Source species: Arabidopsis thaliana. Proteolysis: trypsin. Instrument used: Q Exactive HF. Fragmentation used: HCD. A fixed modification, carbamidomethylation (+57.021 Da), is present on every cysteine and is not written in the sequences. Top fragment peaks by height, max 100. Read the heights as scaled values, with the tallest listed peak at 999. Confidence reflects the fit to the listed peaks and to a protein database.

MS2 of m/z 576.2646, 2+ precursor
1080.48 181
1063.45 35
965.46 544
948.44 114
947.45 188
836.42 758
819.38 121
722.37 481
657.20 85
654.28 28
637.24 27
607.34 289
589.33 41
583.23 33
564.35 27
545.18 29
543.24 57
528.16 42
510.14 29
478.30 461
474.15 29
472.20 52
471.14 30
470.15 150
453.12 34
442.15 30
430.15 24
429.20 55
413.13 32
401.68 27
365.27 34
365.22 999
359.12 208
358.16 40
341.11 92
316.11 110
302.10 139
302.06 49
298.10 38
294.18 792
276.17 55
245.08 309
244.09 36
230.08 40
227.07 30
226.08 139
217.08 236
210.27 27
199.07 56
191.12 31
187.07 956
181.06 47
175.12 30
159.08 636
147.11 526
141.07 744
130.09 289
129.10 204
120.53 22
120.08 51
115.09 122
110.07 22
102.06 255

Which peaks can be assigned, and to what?
147.11 y1 +K
294.18 y2 +F
365.22 y3 +A
478.30 y4 +I
607.34 y5 +E
722.37 y6 +D
836.42 y7 +N
965.46 y8 +E
1080.48 y9 +D
187.07 b2 +AD
316.11 b3 +E
545.18 b5 +ND
129.10 y1-H2O
130.09 y1-NH3
276.17 y2-H2O
589.33 y5-H2O
947.45 y8-H2O
298.10 b3-H2O
413.13 b4-NH3
528.16 b5-NH3
657.20 b6-NH3
159.08 a2
217.08 internal-DE-CO
226.08 internal-EN-H2O
227.07 internal-DE-H2O
230.08 internal-ND
244.09 internal-EN
245.08 internal-DE
341.11 internal-DEN-H2O
358.16 internal-DEI
359.12 internal-DEN
429.20 internal-DEIA
472.20 internal-NDEI
102.06 Imm-E
120.08 Imm-F

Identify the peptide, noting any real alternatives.
ADENDEIAFK
Estimated probability: 99%

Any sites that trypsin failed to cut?
None present.